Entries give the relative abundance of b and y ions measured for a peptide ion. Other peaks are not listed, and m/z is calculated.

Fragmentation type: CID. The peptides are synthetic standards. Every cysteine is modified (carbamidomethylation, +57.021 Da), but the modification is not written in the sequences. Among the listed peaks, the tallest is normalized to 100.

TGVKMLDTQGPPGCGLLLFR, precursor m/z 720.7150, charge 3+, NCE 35
258.145 1 b3
322.187 17 y2
331.223 1 y5^2
373.199 1 b7^2
386.240 1 b4
423.723 3 b8^2
435.271 16 y3
439.749 1 y7^2
468.260 1 y8^2
487.752 5 b9^2
516.263 16 b10^2
516.787 16 y9^2
517.280 6 b5
548.355 14 y4
565.313 100 y10^2
593.824 86 y11^2
613.316 4 b12^2
630.364 11 b6
641.827 3 b13^2
657.853 9 y12^2
661.440 4 y5
708.377 16 y13^2
745.391 8 b7
750.353 2 b15^2
765.890 7 y14^2
806.895 6 b16^2
822.432 3 y15^2
846.439 7 b8
863.437 16 b17^2
878.492 9 y7
887.953 3 y16^2
919.979 24 b18^2
935.513 6 y8
974.498 38 b9
993.513 13 b19^2
1001.534 1 y18^2
1031.519 48 b10
1032.566 52 y9
1128.572 1 b11
1129.619 16 y10
1186.640 12 y11
1282.646 1 b13
1314.699 1 y12
1442.677 1 b14

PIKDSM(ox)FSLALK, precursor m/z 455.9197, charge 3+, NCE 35
147.113 17 y1
166.121 1 y3^2
170.123 1 b3^2
211.144 16 b2
222.663 1 y4^2
227.637 4 b4^2
260.197 10 y2
266.179 2 y5^2
271.153 2 b5^2
331.234 16 y3
339.239 8 b3
339.713 8 y6^2
344.670 6 b6^2
413.231 8 y7^2
418.205 10 b7^2
444.318 77 y4
454.266 1 b4
461.721 3 b8^2
514.260 2 y9^2
518.263 15 b9^2
531.350 67 y5
541.298 8 b5
553.781 20 b10^2
578.308 100 y10^2
610.323 10 b11^2
634.850 91 y11^2
678.419 61 y6
688.333 8 b6
825.454 3 y7
835.402 2 b7
912.486 2 y8
922.434 2 b8
1027.513 9 y9
1035.518 1 b9
1106.555 6 b10
1155.608 1 y10

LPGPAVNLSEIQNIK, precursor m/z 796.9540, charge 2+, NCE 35
260.197 1 y2
268.166 2 b3
365.218 1 b4
374.240 6 y3
416.232 1 y7^2
436.255 3 b5
502.298 6 y4
529.796 1 y9^2
535.324 14 b6
579.330 1 y10^2
614.848 1 y11^2
615.382 15 y5
649.367 7 b7
663.375 16 y12^2
691.886 24 y13^2
740.412 100 y14^2
744.425 9 y6
762.451 7 b8
831.457 35 y7
849.483 2 b9
944.541 19 y8
978.525 22 b10
1058.584 53 y9
1091.609 15 b11
1157.652 15 y10
1219.668 9 b12
1228.690 3 y11
1325.742 7 y12
1333.711 8 b13
1382.764 20 y13
1446.795 6 b14
1479.817 1 y14

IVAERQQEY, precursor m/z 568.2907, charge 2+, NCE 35
182.081 8 y1
213.160 29 b2
284.197 6 b3
285.174 1 b5^2
311.124 8 y2
349.203 1 b6^2
413.233 11 b7^2
413.239 11 b4
426.696 1 y6^2
439.182 6 y3
462.215 23 y7^2
477.754 90 b8^2
511.749 5 y8^2
569.341 1 b5
697.399 14 b6
723.342 12 y5
825.458 42 b7
852.385 13 y6
923.422 100 y7
954.500 19 b8
1022.490 3 y8

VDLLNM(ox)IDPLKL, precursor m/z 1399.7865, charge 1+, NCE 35
441.271 1 b4
470.334 24 y4
555.314 5 b5
585.361 7 y5
698.445 6 y6
702.349 7 b6
815.433 11 b7
845.480 4 y7
930.460 46 b8
959.523 7 y8
1027.513 7 b9
1072.607 5 y9
1140.597 27 b10
1185.691 100 y10
1268.692 14 b11
1300.718 3 y11

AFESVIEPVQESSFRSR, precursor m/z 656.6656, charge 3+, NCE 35
219.113 4 b2
262.151 1 y2
283.164 1 y4^2
326.680 1 y5^2
348.155 4 b3
370.196 1 y6^2
418.252 1 y3
435.187 3 b4
534.256 23 b5
548.281 1 y9^2
565.320 1 y4
596.807 13 y10^2
647.340 11 b6
652.353 1 y5
661.328 1 y11^2
717.870 100 y12^2
739.385 1 y6
767.405 17 y13^2
776.383 3 b7
810.921 37 y14^2
853.923 1 b15^2
868.427 1 y7
873.435 1 b8
875.442 46 y15^2
897.439 1 b16^2
948.976 1 y16^2
972.504 1 b9
996.486 1 y8
1095.554 1 y9
1100.562 1 b10

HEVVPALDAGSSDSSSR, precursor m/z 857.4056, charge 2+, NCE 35
262.151 1 y2
267.109 8 b2
349.183 2 y3
366.177 12 b3
436.215 9 y4
465.246 32 b4
484.699 1 y10^2
495.256 1 b10^2
541.241 1 y11^2
551.242 1 y5
562.298 1 b5
576.760 1 y12^2
625.286 2 y13^2
633.336 2 b6
638.274 1 y6
683.318 1 b14^2
725.306 1 y7
746.420 6 b7
782.328 4 y8
788.876 1 y16^2
853.365 1 y9
861.446 1 b8
932.484 2 b9
968.392 8 y10
989.505 1 b10
1076.537 1 b11
1081.476 4 y11
1152.513 3 y12
1163.569 1 b12
1249.566 100 y13
1278.596 4 b13
1348.634 15 y14
1365.628 1 b14
1447.702 16 y15
1452.660 1 b15
1539.692 1 b16
1576.745 2 y16

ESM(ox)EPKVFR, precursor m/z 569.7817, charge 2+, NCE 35
175.119 5 y1
217.082 1 b2
322.187 23 y2
323.705 12 y5^2
364.117 5 b3
388.227 1 y6^2
409.192 1 b7^2
421.256 15 y3
461.744 33 y7^2
493.160 5 b4
505.260 66 y8^2
549.351 6 y4
590.213 1 b5
646.404 100 y5
718.308 1 b6
775.446 17 y6
817.376 5 b7
922.482 4 y7
964.444 3 b8
1009.514 1 y8